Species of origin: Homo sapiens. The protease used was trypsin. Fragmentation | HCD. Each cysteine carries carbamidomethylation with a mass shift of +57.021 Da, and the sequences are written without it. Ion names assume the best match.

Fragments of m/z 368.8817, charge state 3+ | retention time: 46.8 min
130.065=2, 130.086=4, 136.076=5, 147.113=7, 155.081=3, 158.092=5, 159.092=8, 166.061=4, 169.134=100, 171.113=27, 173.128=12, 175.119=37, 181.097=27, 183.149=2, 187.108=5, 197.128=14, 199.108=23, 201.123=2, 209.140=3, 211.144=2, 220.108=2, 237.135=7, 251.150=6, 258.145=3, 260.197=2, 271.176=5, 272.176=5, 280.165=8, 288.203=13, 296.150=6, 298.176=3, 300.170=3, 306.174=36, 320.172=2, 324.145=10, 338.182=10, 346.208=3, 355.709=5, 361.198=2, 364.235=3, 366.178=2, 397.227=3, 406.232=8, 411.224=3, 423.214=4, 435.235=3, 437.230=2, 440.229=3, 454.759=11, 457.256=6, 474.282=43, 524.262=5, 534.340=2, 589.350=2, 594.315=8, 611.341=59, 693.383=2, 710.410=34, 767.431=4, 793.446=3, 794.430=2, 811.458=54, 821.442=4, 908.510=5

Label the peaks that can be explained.
175.119,y1 +R
288.203,y2 +L
474.282,y3 +W
611.341,y4 +H
306.174,y4++
710.410,y5 +V
355.709,y5++
811.458,y6 +T
406.232,y6++
908.510,y7 +P
454.759,y7++
197.128,b2 +PV
158.092,y1-NH3
271.176,y2-NH3
457.256,y3-NH3
594.315,y4-NH3
693.383,y5-NH3
793.446,y6-H2O
794.430,y6-NH3
397.227,y6-H2O++
169.134,a2
171.113,internal PT-CO
173.128,internal TV-CO
181.097,internal PT-H2O
199.108,internal PT
201.123,internal TV
209.140,internal VH-CO
237.135,internal VH
272.176,internal WL-CO
280.165,internal VPT-H2O
296.150,internal HW-CO
298.176,internal VPT
300.170,internal WL
320.172,internal TVH-H2O
324.145,internal HW
338.182,internal TVH
423.214,internal VHW
435.235,internal PTVH
437.230,internal HWL
524.262,internal TVHW
159.092,imm. W

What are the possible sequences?
PVPTVHWLR (99%)

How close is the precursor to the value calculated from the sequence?
Calculation gives m/z 368.8819, hence an error of -0.7 ppm.